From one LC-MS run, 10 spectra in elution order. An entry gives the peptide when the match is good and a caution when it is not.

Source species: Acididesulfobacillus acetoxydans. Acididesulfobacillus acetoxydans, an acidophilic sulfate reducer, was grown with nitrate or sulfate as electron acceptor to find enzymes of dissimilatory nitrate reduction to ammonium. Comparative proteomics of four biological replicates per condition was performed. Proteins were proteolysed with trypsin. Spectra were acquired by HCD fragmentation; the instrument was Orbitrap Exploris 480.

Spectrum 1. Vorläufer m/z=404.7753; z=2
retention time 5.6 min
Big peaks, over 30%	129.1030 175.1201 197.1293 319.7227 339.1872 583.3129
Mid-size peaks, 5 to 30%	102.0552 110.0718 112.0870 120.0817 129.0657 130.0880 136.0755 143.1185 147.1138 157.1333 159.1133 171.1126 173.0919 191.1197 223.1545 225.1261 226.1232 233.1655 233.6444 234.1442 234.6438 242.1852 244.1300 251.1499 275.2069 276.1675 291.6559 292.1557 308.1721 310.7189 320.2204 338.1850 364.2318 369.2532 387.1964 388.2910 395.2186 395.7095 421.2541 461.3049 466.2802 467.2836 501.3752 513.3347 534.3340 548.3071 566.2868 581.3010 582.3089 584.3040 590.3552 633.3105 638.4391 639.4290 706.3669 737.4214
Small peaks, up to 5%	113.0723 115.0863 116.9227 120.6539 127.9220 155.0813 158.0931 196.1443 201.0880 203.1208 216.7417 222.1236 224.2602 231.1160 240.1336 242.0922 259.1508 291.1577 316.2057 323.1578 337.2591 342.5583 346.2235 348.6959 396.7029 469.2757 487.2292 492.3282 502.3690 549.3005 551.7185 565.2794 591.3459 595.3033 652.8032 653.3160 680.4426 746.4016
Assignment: AVHILKK [0.90]
PTMs: none | Monoisotopic mass: 807.5331 Da | Bond coverage: 6 of 6 | Organism: Acididesulfobacillus acetoxydans | Order not shown by the fragments: none
Marked peaks: imm H = 110.0718, y1-H2O = 129.1030, y1-NH3 = 130.0880, a2 = 143.1185, y1 = 147.1138, b2 = 171.1126, y2 = 275.2069, b3 = 308.1721, y5(2+) = 319.7227, internal HIL = 364.2318, y6(2+) = 369.2532, y3 = 388.2910, b4 = 421.2541, internal HILK = 492.3282, y4 = 501.3752, b5 = 534.3340, y5 = 638.4391

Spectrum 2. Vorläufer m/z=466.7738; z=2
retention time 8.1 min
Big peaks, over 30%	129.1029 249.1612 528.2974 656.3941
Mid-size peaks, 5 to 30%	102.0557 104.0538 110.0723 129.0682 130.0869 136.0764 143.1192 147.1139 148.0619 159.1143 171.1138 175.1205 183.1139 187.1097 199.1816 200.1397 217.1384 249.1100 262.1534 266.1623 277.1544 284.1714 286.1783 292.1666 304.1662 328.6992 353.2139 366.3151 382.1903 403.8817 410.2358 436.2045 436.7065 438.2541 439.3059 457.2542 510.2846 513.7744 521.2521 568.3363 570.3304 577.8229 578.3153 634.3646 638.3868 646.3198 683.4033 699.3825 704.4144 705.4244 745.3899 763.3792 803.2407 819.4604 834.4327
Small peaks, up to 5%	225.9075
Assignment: LYKPFHK [0.85] / something else [0.15]
PTMs: none | Monoisotopic mass: 931.5280 Da | Bond coverage: 5 of 6 | Organism: Acididesulfobacillus acetoxydans | Order not shown by the fragments: P4-F5
Marked peaks: imm H = 110.0723, y1-H2O = 129.1029, y1-NH3 = 130.0869, imm Y = 136.0764, y1 = 147.1139, a2 = 249.1612, y2-H2O = 266.1623, b2 = 277.1544, y2 = 284.1714, y5(2+) = 328.6992, internal PFH = 382.1903, y6(2+) = 410.2358, y4-H2O = 510.2846, y4 = 528.2974, y5 = 656.3941, y6 = 819.4604

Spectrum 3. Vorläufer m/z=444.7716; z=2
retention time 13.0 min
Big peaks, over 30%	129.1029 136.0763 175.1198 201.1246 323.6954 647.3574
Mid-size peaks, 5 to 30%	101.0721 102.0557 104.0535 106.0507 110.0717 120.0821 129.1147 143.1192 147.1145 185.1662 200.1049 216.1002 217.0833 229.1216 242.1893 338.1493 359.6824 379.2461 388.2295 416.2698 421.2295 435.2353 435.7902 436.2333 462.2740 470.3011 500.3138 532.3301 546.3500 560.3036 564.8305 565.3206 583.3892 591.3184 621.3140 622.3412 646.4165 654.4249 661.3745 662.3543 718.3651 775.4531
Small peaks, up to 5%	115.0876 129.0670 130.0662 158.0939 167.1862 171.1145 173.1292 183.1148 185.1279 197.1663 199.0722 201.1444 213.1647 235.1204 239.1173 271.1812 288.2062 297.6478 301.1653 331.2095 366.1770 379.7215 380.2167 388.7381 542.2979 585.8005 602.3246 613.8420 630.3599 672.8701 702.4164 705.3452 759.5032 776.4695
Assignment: LKDMIIR [0.80] / something else [0.20]
Marked peaks: imm M = 104.0535, imm R = 129.1147, y1-NH3 = 158.0939, y1 = 175.1198, b2 = 242.1893, y2-NH3 = 271.1812, y2 = 288.2062, y6(2+) = 388.2295, y4 = 532.3301, y5 = 647.3574, y6 = 775.4531

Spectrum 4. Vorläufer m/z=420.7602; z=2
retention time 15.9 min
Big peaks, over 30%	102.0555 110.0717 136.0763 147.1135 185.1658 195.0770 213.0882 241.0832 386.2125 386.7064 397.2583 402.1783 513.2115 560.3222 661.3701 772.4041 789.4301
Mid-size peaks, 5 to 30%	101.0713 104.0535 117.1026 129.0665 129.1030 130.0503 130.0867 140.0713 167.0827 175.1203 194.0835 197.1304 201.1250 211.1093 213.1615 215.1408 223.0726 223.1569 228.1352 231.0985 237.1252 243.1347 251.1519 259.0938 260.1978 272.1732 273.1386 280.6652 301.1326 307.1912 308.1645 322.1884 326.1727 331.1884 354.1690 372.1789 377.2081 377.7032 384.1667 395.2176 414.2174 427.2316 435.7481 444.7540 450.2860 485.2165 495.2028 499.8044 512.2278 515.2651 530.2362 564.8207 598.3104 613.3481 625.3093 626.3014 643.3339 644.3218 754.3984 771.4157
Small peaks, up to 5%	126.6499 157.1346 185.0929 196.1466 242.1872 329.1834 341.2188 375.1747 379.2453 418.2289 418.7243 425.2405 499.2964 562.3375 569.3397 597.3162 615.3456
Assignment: not identified
Several fragments fit a peptide of similar m/z: EEIVQTYHLK [z=3] - y1 = 147.1135, b2 = 259.0938, y2 = 260.1978, b3 = 372.1789, y3 = 397.2583, y4 = 560.3222, y5 = 661.3701, y6 = 789.4301

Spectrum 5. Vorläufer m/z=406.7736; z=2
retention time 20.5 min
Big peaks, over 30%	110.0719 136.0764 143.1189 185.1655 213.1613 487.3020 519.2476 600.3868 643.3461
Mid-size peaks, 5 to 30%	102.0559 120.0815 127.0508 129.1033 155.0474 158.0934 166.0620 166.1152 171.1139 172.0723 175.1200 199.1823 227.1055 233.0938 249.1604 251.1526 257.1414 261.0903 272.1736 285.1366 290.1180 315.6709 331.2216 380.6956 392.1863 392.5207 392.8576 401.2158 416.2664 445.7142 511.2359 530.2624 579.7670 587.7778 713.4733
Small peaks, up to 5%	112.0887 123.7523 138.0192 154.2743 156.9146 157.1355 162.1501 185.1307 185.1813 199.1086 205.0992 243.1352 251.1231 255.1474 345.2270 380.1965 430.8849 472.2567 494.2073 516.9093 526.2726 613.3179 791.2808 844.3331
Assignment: VLLAAGLR [0.95]
PTMs: none | Monoisotopic mass: 811.5280 Da | Bond coverage: 6 of 7 | Organism: Acididesulfobacillus acetoxydans | Order not shown by the fragments: G6-L7
Marked peaks: imm R-NH3 = 112.0887, y1-NH3 = 158.0934, y1 = 175.1200, a2 = 185.1655, b2 = 213.1613, y3 = 345.2270, y4 = 416.2664, y5 = 487.3020, y6 = 600.3868, y7 = 713.4733

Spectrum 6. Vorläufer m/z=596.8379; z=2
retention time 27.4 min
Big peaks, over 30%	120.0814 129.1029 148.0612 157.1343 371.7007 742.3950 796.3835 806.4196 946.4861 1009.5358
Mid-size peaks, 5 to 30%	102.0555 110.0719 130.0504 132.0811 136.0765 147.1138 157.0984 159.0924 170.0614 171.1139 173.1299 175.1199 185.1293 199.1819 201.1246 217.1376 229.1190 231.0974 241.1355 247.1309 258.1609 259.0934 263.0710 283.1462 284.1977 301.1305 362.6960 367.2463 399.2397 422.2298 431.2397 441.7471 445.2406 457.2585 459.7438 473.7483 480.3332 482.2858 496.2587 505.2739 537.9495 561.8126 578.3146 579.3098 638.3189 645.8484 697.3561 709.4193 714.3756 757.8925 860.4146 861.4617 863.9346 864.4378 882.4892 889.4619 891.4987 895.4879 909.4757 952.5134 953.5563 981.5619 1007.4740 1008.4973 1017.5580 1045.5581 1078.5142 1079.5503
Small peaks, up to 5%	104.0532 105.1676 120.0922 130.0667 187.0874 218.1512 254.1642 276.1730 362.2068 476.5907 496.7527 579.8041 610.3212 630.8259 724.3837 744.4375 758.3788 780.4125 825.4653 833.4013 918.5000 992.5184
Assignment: LGLLSASQFEK [0.65] / something else [0.35]
Marked peaks: imm E = 102.0555, imm F = 120.0814, y1-H2O = 129.1029, y1 = 147.1138, b2 = 171.1139, b3 = 284.1977, y5 = 638.3189, y7 = 796.3835, y8 = 909.4757
Likely co-fragmented peptide: RPIIDM(ox)FGVE [z=2] - y1 = 148.0612, y2 = 247.1309, b2 = 254.1642, b3 = 367.2463, b4 = 480.3332, b6 = 742.3950, b7 = 889.4619, b8 = 946.4861, b9 = 1045.5581

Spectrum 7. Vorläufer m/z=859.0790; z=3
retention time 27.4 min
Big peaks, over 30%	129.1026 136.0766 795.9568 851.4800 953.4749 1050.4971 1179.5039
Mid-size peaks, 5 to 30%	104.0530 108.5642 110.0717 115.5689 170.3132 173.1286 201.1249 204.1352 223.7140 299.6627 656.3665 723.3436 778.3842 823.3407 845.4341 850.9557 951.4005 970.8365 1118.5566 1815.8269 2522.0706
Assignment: KYGPPGVANYSYVEVQNDMMQGK [0.60] / something else [0.40]
Marked peaks: imm M = 104.0530, y1-H2O = 129.1026, imm Y = 136.0766, y2 = 204.1352, y7 = 823.3407, y8 = 951.4005, y10 = 1179.5039

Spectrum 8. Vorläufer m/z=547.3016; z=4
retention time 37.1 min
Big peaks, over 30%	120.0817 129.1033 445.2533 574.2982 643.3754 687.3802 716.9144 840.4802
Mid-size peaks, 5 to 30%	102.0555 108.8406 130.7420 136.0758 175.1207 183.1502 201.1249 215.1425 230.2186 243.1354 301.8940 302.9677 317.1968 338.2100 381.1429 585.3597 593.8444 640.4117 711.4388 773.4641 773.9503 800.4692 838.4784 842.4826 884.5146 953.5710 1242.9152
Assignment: not identified
Several fragments fit a peptide of similar m/z: VKALDIAEILEQARA [z=3] - y4 = 445.2533, y5 = 574.2982, y6 = 687.3802, b7 = 711.4388, b8 = 840.4802, b9 = 953.5710

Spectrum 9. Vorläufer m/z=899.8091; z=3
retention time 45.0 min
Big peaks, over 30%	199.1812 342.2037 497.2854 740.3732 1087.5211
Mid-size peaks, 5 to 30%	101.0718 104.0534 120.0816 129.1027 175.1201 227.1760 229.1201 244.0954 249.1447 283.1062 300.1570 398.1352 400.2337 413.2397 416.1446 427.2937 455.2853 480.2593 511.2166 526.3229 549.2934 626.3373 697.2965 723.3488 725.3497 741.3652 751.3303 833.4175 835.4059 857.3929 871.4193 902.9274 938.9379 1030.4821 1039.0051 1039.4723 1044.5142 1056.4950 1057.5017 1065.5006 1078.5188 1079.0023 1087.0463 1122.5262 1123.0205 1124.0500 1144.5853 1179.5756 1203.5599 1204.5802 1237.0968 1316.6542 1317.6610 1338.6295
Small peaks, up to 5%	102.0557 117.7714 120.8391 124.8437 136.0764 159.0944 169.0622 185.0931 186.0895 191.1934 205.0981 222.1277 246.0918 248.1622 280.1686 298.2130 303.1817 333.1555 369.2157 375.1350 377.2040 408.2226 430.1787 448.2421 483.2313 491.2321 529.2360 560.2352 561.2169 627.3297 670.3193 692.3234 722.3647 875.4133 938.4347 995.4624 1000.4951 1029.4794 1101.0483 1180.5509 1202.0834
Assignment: unknown
Several fragments fit a peptide of similar m/z: EGNDLWNEMKESGVIDKMSMVFGQMNEPPGAR [z=4] - y1 = 175.1201, y4 = 400.2337, b4 = 416.1446, y5 = 497.2854, y7 = 740.3732, y10 = 1056.4950, y11 = 1203.5599

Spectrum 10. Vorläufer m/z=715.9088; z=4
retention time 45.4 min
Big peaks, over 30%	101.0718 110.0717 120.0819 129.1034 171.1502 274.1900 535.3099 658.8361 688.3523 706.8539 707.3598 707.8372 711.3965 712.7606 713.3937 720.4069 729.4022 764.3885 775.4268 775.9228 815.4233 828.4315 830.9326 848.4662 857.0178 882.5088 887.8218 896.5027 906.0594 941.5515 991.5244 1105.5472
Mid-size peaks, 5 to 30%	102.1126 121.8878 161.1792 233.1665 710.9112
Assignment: no confident match